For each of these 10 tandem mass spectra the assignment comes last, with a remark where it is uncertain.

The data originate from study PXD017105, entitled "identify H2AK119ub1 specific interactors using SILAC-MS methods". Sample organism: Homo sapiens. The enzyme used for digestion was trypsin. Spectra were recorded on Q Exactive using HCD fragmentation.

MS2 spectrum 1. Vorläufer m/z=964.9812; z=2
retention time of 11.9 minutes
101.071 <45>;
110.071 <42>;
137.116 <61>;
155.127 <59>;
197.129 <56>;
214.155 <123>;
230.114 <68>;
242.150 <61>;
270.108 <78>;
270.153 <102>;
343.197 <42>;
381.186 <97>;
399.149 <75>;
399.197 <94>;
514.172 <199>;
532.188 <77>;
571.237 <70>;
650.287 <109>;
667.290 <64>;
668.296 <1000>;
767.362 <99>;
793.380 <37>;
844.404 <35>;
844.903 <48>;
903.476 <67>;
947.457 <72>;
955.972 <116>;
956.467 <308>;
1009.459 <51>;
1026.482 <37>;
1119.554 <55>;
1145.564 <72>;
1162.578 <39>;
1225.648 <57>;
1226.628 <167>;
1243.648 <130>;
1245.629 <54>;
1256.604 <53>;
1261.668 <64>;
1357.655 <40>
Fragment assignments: 101.071 is a1; 110.071 is imm(H); 137.116 is y1-H2O; 155.127 is y1; 197.129 is internal VP; 214.155 is a2; 230.114 is internal TQ; 242.150 is b2; 270.108 is internal PGD; 270.153 is y2; 343.197 is b3; 381.186 is y3-H2O; 399.149 is internal PGDE; 399.197 is y3; 571.237 is y5; 650.287 is y6-H2O; 668.296 is y6; 767.362 is y7; 793.380 is b7-NH3; 844.404 is y15^2; 844.903 is y15^2 iso1; 903.476 is y8; 955.972 is prec-H2O^2; 956.467 is prec-NH3^2; 1009.459 is b9-NH3; 1026.482 is b9; 1119.554 is y10; 1145.564 is b10-NH3; 1162.578 is b10; 1243.648 is b11-H2O; 1256.604 is y11; 1261.668 is b11; 1357.655 is y12
Matches:
1. QLTQTTHTDK[Label:13C(6)15N(2)]VPGDEDK[Label:13C(6)15N(2)] (99%)
Formula: C67[13C]12H129N19[15N]4O32 | Taxon: Homo sapiens

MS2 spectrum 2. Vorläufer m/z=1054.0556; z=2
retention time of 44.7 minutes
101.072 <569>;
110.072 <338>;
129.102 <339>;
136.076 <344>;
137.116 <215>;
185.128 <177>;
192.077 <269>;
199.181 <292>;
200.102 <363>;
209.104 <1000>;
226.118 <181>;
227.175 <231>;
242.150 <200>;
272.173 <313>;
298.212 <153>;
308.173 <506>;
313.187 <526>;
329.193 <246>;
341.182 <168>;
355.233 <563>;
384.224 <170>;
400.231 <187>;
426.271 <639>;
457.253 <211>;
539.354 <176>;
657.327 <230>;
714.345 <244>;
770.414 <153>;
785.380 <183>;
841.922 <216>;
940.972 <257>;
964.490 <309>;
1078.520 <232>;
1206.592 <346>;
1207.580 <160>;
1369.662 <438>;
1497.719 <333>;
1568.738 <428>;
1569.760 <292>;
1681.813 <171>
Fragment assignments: 101.072 is imm(Q); 110.072 is imm(H); 136.076 is imm(Y); 185.128 is internal AL; 199.181 is a2; 200.102 is internal QA; 226.118 is internal QP; 227.175 is b2; 242.150 is internal LQ; 272.173 is y2; 308.173 is internal H[Carbamidomethyl]L; 313.187 is internal LQA; 355.233 is b3; 384.224 is internal QALA; 400.231 is y3; 426.271 is b4; 539.354 is b5; 657.327 is y5; 770.414 is y6; 940.972 is y15^2; 964.490 is y7; 1078.520 is y8; 1206.592 is y9; 1369.662 is y10; 1497.719 is y11; 1568.738 is y12; 1681.813 is y13
Matches:
1. LLQALAQYQNH[Carbamidomethyl]LQEQPR (75%)

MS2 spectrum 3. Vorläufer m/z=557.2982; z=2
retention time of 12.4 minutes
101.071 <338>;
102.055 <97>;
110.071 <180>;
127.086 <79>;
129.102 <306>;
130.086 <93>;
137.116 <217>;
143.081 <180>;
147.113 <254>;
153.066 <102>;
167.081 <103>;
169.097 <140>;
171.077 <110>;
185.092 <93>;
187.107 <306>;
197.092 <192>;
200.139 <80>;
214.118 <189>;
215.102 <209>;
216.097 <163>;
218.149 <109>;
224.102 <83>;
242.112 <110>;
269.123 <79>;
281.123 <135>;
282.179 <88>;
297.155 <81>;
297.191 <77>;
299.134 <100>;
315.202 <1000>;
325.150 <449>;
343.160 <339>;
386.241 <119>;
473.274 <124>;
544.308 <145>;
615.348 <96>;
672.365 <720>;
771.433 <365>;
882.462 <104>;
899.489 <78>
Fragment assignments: 101.071 is imm(Q); 129.102 is y1-H2O; 130.086 is y1-NH3; 143.081 is internal AA; 147.113 is y1; 169.097 is internal AP; 187.107 is a2; 197.092 is b2-H2O; 200.139 is y2-H2O; 215.102 is b2; 216.097 is internal SQ; 218.149 is y2; 297.191 is y3-H2O; 315.202 is y3; 325.150 is b3-H2O; 343.160 is b3; 386.241 is y4; 473.274 is y5; 544.308 is y6; 615.348 is y7; 672.365 is y8; 771.433 is y9; 882.462 is y10-NH3; 899.489 is y10
Matches:
1. [Delta:H(2)C(2)]-TSQVGAASAPAK (85%)
Taxon: Homo sapiens

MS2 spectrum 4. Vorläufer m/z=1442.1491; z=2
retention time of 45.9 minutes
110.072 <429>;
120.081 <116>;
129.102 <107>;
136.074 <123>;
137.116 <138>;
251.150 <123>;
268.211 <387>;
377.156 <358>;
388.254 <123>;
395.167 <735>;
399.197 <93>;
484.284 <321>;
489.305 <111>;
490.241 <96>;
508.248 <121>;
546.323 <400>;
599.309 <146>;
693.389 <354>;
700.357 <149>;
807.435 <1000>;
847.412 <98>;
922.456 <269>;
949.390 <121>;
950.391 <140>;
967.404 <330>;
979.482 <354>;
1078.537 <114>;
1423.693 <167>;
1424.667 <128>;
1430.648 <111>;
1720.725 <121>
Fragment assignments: 110.072 is imm(H); 120.081 is imm(F); 137.116 is y1-H2O; 251.150 is internal HL; 268.211 is y2; 377.156 is b3-H2O; 395.167 is b3; 484.284 is y4; 490.241 is b4-H2O; 508.248 is b4; 599.309 is y5; 700.357 is y6; 949.390 is b8-H2O; 950.391 is b8-NH3; 967.404 is b8
Matches:
1. EQHLSENEPVDTNSDNNLFTDTDLK[Label:13C(6)15N(2)] (90%)
Formula: C113[13C]6H183N31[15N]2O50 | Taxon: Homo sapiens

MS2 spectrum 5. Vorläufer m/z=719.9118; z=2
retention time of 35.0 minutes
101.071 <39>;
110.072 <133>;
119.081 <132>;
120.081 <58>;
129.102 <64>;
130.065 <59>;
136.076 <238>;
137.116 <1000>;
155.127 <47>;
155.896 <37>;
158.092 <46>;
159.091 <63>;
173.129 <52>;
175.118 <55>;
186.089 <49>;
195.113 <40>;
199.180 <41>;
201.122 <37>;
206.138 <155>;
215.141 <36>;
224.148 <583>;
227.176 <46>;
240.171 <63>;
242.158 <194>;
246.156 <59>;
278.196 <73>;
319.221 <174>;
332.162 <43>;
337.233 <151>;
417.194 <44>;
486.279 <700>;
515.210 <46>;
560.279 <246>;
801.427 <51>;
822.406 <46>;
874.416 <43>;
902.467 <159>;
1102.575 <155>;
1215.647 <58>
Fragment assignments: 120.081 is imm(F); 137.116 is y1-H2O; 155.127 is y1; 173.129 is internal TV-CO; 201.122 is internal TV; 206.138 is b2-H2O; 215.141 is internal IT; 224.148 is b2; 242.158 is y2; 319.221 is b3-H2O; 332.162 is internal PFS; 337.233 is b3; 417.194 is internal VTSE; 486.279 is y4; 801.427 is y7; 902.467 is y8; 1102.575 is y10; 1215.647 is y11
Matches:
1. SK[Label:13C(6)15N(2)]ITVTSEVPFSK[Label:13C(6)15N(2)] (99%)
Formula: C52[13C]12H107N11[15N]4O21 | Taxon: Homo sapiens

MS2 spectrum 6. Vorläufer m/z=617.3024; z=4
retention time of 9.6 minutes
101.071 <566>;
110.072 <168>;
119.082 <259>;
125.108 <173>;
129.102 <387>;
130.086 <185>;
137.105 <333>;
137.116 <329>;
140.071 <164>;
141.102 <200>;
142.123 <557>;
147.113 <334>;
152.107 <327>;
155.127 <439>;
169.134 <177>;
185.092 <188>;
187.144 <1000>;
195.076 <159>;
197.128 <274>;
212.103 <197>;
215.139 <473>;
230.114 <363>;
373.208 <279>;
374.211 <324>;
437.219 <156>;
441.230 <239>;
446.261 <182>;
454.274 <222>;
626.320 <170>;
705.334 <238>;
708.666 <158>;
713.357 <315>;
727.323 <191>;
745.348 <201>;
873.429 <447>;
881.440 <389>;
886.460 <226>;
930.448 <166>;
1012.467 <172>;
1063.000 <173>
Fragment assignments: 101.071 is imm(Q); 110.072 is imm(H); 129.102 is y1-H2O; 130.086 is y1-NH3; 147.113 is y1; 187.144 is a2; 197.128 is b2-H2O; 215.139 is b2; 437.219 is y9^2; 446.261 is y4; 705.334 is y7; 708.666 is y20^3; 713.357 is y13^2; 873.429 is y9; 881.440 is b16^2
Matches:
1. LTQTSGQSTHTH[Carbamidomethyl]KEPASGDEGIK (15%)
2. LTQTSGQSTHTHKE[Carbamidomethyl]PASGDEGIK (10%)
3. LTQTSGQSTHTHK[Carbamidomethyl]EPASGDEGIK (5%)
4. LTQTSGQSTH[Carbamidomethyl]THKEPASGDEGIK (5%)
The peaks do not settle the modification site.

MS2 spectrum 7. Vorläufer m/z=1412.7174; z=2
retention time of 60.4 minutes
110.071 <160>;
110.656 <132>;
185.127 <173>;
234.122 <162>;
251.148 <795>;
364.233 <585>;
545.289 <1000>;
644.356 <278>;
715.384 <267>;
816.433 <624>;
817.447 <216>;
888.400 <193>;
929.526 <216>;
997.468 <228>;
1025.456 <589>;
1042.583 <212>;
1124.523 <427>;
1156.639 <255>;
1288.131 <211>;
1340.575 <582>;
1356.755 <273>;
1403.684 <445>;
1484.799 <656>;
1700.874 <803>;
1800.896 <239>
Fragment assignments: 110.071 is imm(H); 185.127 is y1; 251.148 is b2; 364.233 is b3; 545.289 is y5; 644.356 is y6; 715.384 is y7; 816.433 is y8; 888.400 is b7; 929.526 is y9; 1025.456 is b8; 1124.523 is b9; 1156.639 is y11; 1340.575 is b11; 1356.755 is y13; 1403.684 is prec-H2O^2; 1484.799 is y14; 1700.874 is y16
Matches:
1. LHLSYC[Carbamidomethyl]NHVTDQSINLLTAVGTTTR[Label:13C(6)15N(4)] (99%)
Formula: C114[13C]6H196N32[15N]4O40S | Taxon: Homo sapiens

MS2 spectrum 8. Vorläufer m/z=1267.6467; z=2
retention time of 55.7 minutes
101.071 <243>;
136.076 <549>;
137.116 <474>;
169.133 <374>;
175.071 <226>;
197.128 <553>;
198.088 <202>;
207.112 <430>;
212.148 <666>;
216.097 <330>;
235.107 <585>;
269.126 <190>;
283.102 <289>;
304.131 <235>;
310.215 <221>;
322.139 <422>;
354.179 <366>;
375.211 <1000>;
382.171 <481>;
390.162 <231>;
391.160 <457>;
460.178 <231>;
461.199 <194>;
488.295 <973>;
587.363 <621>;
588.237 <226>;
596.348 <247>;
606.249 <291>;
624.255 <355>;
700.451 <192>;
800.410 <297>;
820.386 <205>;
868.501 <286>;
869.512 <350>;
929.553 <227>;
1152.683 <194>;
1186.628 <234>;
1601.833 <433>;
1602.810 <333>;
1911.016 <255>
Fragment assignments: 101.071 is imm(Q); 136.076 is imm(Y); 137.116 is y1-H2O; 169.133 is internal PV-CO; 175.071 is internal SS; 197.128 is internal PV; 198.088 is internal SQ-H2O; 207.112 is a2; 212.148 is y2; 216.097 is internal SQ; 235.107 is b2; 304.131 is b3-H2O; 310.215 is internal PVI; 322.139 is b3; 375.211 is y3; 390.162 is internal SSSQ; 391.160 is b4-H2O; 488.295 is y4; 587.363 is y5; 606.249 is b6-H2O; 624.255 is b6; 700.451 is y6; 820.386 is b8; 929.553 is y8; 1601.833 is y14; 1911.016 is y17
Matches:
1. AYSSSQPVISAQEQETQIVLYGK[Label:13C(6)15N(2)] (99%)
Formula: C105[13C]6H176N26[15N]2O39 | Taxon: Homo sapiens

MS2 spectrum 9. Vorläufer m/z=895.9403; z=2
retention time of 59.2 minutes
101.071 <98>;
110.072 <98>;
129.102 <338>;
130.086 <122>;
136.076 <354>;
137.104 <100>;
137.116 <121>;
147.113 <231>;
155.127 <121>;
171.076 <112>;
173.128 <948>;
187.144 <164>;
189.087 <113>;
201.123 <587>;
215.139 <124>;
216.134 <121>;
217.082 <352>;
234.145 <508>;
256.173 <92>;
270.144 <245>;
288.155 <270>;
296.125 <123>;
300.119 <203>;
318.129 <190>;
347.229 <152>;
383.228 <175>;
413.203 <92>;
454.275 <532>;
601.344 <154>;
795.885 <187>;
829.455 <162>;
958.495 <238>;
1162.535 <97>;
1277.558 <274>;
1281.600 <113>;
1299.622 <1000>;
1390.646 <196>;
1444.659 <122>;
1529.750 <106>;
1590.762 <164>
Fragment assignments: 129.102 is y1-H2O; 130.086 is y1-NH3; 136.076 is imm(Y); 147.113 is y1; 173.128 is a2; 201.123 is b2; 216.134 is y2-H2O; 234.145 is y2; 270.144 is b3-H2O; 288.155 is b3; 347.229 is y3; 383.228 is b4-H2O; 795.885 is y14^2; 1277.558 is y11; 1281.600 is b12; 1390.646 is y12; 1444.659 is b13; 1590.762 is y14
Matches:
1. TVSLLDENNVSSYLSK plus a sodium ion in place of a proton (+21.982 Da), site not determined (90%)
Taxon: Homo sapiens

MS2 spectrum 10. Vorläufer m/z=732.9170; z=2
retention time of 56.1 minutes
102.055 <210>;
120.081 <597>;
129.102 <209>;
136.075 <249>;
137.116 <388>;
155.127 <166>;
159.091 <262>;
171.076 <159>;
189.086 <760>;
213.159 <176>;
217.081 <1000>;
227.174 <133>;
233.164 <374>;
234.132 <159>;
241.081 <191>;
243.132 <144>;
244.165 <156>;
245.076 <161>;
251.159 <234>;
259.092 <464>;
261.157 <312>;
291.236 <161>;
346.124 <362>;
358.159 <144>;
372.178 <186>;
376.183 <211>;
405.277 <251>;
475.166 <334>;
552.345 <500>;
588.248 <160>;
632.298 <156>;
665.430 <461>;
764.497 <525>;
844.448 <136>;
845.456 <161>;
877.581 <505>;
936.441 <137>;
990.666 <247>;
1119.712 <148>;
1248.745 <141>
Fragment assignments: 102.055 is imm(E); 120.081 is imm(F); 137.116 is y1-H2O; 155.127 is y1; 189.086 is a2; 213.159 is internal LV; 217.081 is b2; 227.174 is internal LL; 233.164 is internal IF-CO; 241.081 is internal EE-H2O; 243.132 is internal EL; 251.159 is internal NK[Label:13C(6)15N(2)]; 259.092 is internal EE; 261.157 is internal IF; 291.236 is y2; 346.124 is b3; 372.178 is internal EEL; 405.277 is y3; 475.166 is b4; 552.345 is y4; 588.248 is b5; 665.430 is y5; 764.497 is y6; 877.581 is y7; 990.666 is y8; 1119.712 is y9; 1248.745 is y10
Matches:
1. SEEELLVIFNK[Label:13C(6)15N(2)]K[Label:13C(6)15N(2)] (99%)
Formula: C54[13C]12H109N11[15N]4O21 | Taxon: Homo sapiens